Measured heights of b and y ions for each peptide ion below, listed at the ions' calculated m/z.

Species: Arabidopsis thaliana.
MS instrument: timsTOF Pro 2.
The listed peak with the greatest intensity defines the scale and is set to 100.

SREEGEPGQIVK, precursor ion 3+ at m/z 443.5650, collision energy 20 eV
[321.203,100%] (y6²⁺)
[502.226,20%] (b4)
[544.345,49%] (y5)
[559.247,38%] (b5)
[641.398,58%] (y6)
[688.290,62%] (b6)
[827.462,4%] (y8)

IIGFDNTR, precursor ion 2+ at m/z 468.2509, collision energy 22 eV
[227.175,3%] (b2)
[284.197,3%] (b3)
[390.210,8%] (y3)
[431.265,2%] (b4)
[505.237,7%] (y4)
[652.305,1%] (y5)
[660.335,2%] (b6)
[709.326,100%] (y6)
[822.410,24%] (y7)

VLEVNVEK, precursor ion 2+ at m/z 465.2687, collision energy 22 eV
[375.224,59%] (y3)
[441.271,76%] (b4)
[489.267,55%] (y4)
[555.314,77%] (b5)
[588.335,57%] (y5)
[717.378,100%] (y6)
[830.462,88%] (y7)